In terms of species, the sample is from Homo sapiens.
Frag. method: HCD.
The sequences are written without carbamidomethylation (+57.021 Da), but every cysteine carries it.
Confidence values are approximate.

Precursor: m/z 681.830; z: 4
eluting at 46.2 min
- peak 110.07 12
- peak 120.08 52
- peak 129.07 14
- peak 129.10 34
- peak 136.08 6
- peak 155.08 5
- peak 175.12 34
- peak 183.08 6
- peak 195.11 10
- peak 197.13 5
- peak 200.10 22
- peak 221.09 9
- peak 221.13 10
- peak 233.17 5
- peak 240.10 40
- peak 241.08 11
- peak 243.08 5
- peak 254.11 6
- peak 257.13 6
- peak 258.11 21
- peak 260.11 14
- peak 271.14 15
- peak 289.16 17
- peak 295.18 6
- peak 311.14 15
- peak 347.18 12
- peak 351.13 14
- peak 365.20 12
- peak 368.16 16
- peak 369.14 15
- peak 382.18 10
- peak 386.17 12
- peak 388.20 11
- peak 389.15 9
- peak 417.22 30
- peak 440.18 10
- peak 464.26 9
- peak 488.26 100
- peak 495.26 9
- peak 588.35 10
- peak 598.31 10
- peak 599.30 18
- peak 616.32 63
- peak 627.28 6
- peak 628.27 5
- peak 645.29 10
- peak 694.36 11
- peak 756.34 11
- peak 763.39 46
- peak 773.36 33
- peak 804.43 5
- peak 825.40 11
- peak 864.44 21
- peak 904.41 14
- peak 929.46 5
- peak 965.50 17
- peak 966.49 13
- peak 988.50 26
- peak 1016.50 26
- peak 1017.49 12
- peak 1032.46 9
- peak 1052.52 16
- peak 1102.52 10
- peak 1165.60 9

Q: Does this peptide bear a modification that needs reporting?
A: No reportable modification.

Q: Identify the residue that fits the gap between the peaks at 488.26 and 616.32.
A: The interval measures 128.06 and matches glutamine (Q), residue mass 128.06.

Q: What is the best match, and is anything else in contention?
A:
* KMQEQQMQEQAAQLSTTFQAQNR - 99%

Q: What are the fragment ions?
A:
y1: 175.12
y2: 289.16
y3: 417.22
y4: 488.26
y5: 616.32
y6: 763.39
y7: 864.44
y8: 965.50
y9: 1052.52
y10: 1165.60
b3: 388.20
b6: 773.36
b7: 904.41
b8: 1032.46
b10²⁺: 645.29
y5-NH3: 599.30
b6-NH3: 756.34
int(QA): 200.10
int(QE-H2O): 240.10
int(QQ): 257.13
int(QE): 258.11
int(MQ): 260.11
int(QAA): 271.14
int(QEQ-H2O): 368.16
int(QEQ): 386.17
int(MQE): 389.15
F immonium: 120.08

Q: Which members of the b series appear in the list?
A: b3, b6, b7, b8 and b10.

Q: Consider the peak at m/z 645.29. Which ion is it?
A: m/z 645.29: b10²⁺, the first 10 residues (KMQEQQMQEQ), charge 2+.

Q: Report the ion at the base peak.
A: m/z 488.26 is due to y4, that is, the last 4 residues (AQNR), charge 1+.

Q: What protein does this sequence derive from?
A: Guanylate-binding protein 5 (GBP5, Q96PP8), residues 542 to 564.